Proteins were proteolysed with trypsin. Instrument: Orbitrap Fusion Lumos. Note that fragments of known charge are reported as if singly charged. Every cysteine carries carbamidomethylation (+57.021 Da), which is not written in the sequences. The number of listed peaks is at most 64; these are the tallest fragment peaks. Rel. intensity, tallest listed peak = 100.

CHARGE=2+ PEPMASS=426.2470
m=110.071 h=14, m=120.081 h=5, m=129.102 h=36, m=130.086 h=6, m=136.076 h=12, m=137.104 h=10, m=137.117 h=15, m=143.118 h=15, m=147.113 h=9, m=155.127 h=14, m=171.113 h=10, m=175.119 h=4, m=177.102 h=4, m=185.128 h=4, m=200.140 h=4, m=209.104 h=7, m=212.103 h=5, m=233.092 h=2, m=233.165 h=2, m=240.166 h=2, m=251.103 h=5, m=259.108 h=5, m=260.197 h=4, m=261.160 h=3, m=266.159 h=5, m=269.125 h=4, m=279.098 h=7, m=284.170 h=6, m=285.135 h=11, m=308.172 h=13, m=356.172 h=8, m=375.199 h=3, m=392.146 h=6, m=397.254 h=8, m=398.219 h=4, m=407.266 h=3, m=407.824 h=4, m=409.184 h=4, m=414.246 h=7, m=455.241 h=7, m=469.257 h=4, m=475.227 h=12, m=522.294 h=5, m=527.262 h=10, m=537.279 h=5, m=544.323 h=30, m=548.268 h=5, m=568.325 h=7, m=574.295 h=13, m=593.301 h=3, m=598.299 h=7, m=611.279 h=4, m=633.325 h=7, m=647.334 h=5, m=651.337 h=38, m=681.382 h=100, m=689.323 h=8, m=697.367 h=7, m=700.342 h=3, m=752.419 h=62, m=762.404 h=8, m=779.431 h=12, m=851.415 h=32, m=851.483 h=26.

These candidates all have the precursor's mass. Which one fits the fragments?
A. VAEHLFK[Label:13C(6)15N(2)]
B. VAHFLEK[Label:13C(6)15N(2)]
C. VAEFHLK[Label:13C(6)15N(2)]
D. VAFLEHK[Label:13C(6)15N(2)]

B: VAHFLEK[Label:13C(6)15N(2)].

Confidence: near certain
Peak labels: {"y1": 155.127, "y2": 284.170, "y3": 397.254, "y4": 544.323, "y5": 681.382, "y6": 752.419, "b2": 171.113, "b3": 308.172, "b4": 455.241, "b5": 568.325, "b6": 697.367, "y1-H2O": 137.117, "y2-H2O": 266.159, "a2": 143.118, "prec": 851.483, "AH internal": 209.104, "FL-CO internal": 233.165, "FL internal": 261.160, "HF internal": 285.135, "AHF internal": 356.172, "HFL internal": 398.219, "AHFL internal": 469.257, "HFLE internal": 527.262, "imm. H": 110.071, "imm. F": 120.081}